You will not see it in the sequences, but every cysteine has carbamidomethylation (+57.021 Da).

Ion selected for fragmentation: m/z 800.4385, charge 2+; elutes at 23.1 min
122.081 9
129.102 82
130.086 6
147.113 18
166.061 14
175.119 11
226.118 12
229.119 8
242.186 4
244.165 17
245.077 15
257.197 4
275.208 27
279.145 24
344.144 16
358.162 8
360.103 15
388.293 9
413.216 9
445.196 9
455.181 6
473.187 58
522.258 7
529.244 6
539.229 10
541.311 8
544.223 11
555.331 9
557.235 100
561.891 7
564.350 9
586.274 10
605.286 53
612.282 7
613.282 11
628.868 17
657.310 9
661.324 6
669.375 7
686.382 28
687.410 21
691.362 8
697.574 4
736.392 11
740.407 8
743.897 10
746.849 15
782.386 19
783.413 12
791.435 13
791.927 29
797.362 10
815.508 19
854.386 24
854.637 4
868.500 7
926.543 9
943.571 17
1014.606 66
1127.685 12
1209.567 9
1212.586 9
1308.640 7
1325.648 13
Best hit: LDDEIAQKNNALKK (almost certain)
Precursor error: -0.2 ppm; Intensity explained: 55%; Order not fixed by the main ion series: N9-A11
Peak assignments: {"129.102": "y1-H2O", "1014.606": "y9", "473.187": "b4", "791.927": "prec-NH3++", "686.382": "y12++", "275.208": "y2", "687.410": "y6", "815.508": "y7", "147.113": "y1", "943.571": "y8", "628.868": "y11++", "344.144": "b3", "360.103": "int DDE", "245.077": "int DE", "791.435": "prec-H2O++", "1127.685": "y10", "743.897": "y13++", "586.274": "b5", "657.310": "b6", "445.196": "a4", "564.350": "y10++", "1212.586": "b11", "413.216": "int NNAL", "926.543": "y8-NH3", "388.293": "y3", "358.162": "int DEI", "229.119": "b2", "1308.640": "b12-NH3", "130.086": "y1-NH3", "455.181": "b4-H2O", "257.197": "y2-H2O", "242.186": "int LK"}

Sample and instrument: Organism of origin: Homo sapiens. Conditions of this sample: run type: fraction series; material: ureter tissue; clinical group: healthy; extract: whole tissue protein extract, OFFGel isoelectric focusing prefractionation, tryptic digest; method: Q Exactive, 120 min reversed-phase gradient, DDA; fraction: OFFGel fraction 9. Proteolysis was carried out with trypsin. Method used for fragmentation: HCD.